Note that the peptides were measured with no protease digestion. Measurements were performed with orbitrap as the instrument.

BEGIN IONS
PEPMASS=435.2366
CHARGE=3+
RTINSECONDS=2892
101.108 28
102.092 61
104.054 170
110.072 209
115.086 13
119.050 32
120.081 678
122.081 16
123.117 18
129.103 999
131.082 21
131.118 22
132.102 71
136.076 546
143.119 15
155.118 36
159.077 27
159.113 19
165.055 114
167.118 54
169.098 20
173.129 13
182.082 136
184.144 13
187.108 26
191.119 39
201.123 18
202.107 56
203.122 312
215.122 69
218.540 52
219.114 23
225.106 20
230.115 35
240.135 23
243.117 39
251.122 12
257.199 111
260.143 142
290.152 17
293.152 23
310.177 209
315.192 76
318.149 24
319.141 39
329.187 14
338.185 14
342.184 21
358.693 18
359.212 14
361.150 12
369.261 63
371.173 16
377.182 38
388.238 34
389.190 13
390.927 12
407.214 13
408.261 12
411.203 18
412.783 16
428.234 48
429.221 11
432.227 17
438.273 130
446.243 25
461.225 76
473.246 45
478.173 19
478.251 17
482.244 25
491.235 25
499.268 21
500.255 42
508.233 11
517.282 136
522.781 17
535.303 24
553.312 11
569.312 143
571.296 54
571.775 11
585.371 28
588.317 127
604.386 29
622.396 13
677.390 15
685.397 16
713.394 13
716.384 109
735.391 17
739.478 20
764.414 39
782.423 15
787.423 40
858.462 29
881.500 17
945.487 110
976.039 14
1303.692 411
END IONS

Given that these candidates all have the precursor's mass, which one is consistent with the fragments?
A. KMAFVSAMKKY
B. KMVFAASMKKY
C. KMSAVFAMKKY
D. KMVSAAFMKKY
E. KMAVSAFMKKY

D

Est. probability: 99%
Peak annotations: a1 101.11; M immonium 104.05; F immonium 120.08; SA-CO internal 131.08; Y immonium 136.08; SA internal 159.08; VS-CO internal 159.11; VS-H2O internal 169.10; y1 182.08; VS internal 187.11; AF-CO internal 191.12; AF internal 219.11; SAA internal 230.12; b2-NH3 243.12; KK internal 257.20; b2 260.14; AAF internal 290.15; y2-NH3 293.15; y2 310.18; MVS internal 318.15; b3-NH3 342.18; y5 2+ 358.69; b3 359.21; SAAF internal 377.18; MKK internal 388.24; FMK internal 407.21; b4-H2O 428.23; b4-NH3 429.22; y3 438.27; b4 446.24; y8 2+ 473.25; AFMK internal 478.25; b5-H2O 499.27; b5-NH3 500.26; b5 517.28; y9 2+ 522.78; y4 569.31; b6-NH3 571.30; b6 588.32; y5 716.38; b7 735.39; y6 787.42; y7 858.46; y8 945.49; parent 1303.69